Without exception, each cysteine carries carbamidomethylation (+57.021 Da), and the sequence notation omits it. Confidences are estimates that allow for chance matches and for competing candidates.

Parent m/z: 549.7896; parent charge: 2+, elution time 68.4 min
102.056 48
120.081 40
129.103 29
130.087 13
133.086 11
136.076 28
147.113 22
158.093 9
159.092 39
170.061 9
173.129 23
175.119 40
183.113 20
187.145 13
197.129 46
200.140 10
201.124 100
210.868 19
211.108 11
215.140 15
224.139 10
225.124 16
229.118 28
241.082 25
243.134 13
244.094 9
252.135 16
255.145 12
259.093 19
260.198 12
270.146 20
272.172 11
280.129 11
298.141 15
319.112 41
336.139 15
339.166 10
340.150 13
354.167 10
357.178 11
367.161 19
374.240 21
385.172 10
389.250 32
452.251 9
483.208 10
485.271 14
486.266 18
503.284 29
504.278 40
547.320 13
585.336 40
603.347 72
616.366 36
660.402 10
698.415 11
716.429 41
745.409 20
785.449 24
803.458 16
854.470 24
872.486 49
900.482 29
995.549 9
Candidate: (-17.03)-QLEELENLK
Confidence in the match: 99%
Alternatives: none
Formula: C48H79N11O18
Calculated monoisotopic mass: 1097.5605 Da
Error: +3.8 ppm
Explained intensity: 22%
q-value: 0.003
Protein: Nesprin-1-like (LOC116308019, A0A6P8J3K3)
Precursor neutral mass: 1097.565 Da
Residues the ladder does not order: Q1-L2
Ion assignments:
imm E: 102.056
a2: 197.129
y5: 616.366
y1-H2O: 129.103
y4: 503.284
y1: 147.113
y3: 374.240
y6: 745.409
b2: 225.124
y4-H2O: 485.271
y1-NH3: 130.087
y2: 260.198
b3: 354.167
b4: 483.208

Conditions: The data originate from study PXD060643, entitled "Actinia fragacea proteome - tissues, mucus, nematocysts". Sample origin: Actinia fragacea. Recorded for this sample: extract: SDT buffer protein extract, trypsin digest. The enzyme used for digestion was trypsin. MS/MS on Q Exactive HF, fragmentation by HCD.